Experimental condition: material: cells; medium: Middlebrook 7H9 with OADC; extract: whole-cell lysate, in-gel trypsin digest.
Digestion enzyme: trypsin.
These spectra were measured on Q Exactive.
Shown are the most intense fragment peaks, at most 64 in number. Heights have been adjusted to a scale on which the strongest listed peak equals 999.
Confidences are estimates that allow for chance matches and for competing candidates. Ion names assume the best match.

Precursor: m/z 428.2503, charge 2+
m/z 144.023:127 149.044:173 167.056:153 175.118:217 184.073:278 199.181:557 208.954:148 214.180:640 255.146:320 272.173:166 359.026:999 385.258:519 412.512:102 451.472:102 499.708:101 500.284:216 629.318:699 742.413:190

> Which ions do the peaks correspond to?
  175.12 y1
  272.17 y2
  385.26 y3
  500.28 y4
  629.32 y5
  742.41 y6
  255.15 y2-NH3
  199.18 a2

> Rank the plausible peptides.
LLEDLPR
Match confidence: confident

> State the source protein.
ESX-3 secretion system protein EccD3 (eccD3, P9WNQ3), residues 312 to 318.

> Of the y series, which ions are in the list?
y1, y2, y3, y4, y5 and y6.

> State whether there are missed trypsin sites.
Missed sites: 0.

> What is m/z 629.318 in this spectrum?
For m/z 629.318, the assignment is y5: the last 5 residues (EDLPR), charge 1+.